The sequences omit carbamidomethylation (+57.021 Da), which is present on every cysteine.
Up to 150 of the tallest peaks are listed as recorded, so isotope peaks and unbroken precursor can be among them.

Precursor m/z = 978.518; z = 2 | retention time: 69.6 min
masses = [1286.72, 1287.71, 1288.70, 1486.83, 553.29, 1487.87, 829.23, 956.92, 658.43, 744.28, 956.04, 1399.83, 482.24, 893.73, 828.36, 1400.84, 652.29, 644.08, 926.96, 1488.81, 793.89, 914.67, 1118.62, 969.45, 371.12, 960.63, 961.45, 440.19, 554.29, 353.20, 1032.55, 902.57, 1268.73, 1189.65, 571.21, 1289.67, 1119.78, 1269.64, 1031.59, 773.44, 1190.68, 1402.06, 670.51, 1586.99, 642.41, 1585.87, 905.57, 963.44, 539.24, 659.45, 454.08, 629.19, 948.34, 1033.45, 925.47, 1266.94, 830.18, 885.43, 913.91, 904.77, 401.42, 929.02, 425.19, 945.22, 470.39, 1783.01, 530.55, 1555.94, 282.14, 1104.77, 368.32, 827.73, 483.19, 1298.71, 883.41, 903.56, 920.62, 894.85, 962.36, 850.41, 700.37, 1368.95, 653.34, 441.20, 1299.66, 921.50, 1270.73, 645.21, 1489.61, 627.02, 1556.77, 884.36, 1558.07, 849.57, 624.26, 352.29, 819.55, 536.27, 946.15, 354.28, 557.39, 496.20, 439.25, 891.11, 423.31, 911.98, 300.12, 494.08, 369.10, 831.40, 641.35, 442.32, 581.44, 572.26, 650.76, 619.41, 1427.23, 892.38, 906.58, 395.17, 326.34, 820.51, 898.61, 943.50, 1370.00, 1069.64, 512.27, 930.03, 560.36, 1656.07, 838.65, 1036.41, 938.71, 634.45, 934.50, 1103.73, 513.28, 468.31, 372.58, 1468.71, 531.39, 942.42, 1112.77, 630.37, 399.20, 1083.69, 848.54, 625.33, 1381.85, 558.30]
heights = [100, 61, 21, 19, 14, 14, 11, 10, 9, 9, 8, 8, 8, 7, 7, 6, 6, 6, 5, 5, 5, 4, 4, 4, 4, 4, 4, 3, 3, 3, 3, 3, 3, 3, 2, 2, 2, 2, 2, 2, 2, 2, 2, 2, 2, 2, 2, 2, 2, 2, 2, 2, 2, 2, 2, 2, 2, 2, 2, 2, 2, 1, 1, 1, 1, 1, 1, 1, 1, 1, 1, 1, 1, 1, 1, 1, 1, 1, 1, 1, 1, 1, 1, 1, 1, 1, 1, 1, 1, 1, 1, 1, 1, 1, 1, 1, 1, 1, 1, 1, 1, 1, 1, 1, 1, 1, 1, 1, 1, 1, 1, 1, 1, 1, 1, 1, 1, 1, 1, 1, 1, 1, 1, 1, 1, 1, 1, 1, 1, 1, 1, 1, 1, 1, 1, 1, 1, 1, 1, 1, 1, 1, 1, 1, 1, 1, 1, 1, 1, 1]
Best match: VAEAVSLPASEEDKEILR (0.99)
Mods: none
Monoisotopic mass: 1955.0211 Da
Share of listed intensity explained: 57%
Bonds covered: 12 of 17
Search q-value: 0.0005
Source protein: Peptide deformylase (def, A0A7V9Z562)
Residues: 18-35
Protein's organism: Thermaerobacillus caldiproteolyticus
Peak identities:
- 353.20: b4-H2O
- 354.28: b4-H2O iso1
- 371.12: b4
- 642.41: a7
- 644.08: y11++
- 652.29: b7-H2O
- 653.34: b7-H2O iso1
- 658.43: y5
- 659.45: y5 iso1
- 670.51: b7
- 744.28: y13++
- 773.44: y6
- 829.23: y15++
- 893.73: y16++
- 902.57: y7
- 903.56: y7 iso1
- 1031.59: y8
- 1118.62: y9
- 1119.78: y9 iso1
- 1189.65: y10
- 1190.68: y10 iso1
- 1268.73: y11-H2O
- 1286.72: y11
- 1287.71: y11 iso1
- 1399.83: y12
- 1400.84: y12 iso1
- 1486.83: y13
- 1487.87: y13 iso1
- 1585.87: y14
- 1586.99: y14 iso1

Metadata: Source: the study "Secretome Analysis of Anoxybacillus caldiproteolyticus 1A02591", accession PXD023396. This sample is of Thermaerobacillus caldiproteolyticus origin. Sample conditions: strain: 1A02591; material: culture supernatant (secretome); medium: casein medium (0.3% casein, 0.2% yeast extract, artificial seawater, pH 7.5); time: 12 h growth at 55°C; extract: TCA/acetone precipitated proteins, trypsin digest; genome: JAEILW000000000. Enzyme: trypsin. Precursors were fragmented using CID; instrument: LTQ Orbitrap Elite. Low-resolution MS/MS; allow 0.5 m/z on fragment masses.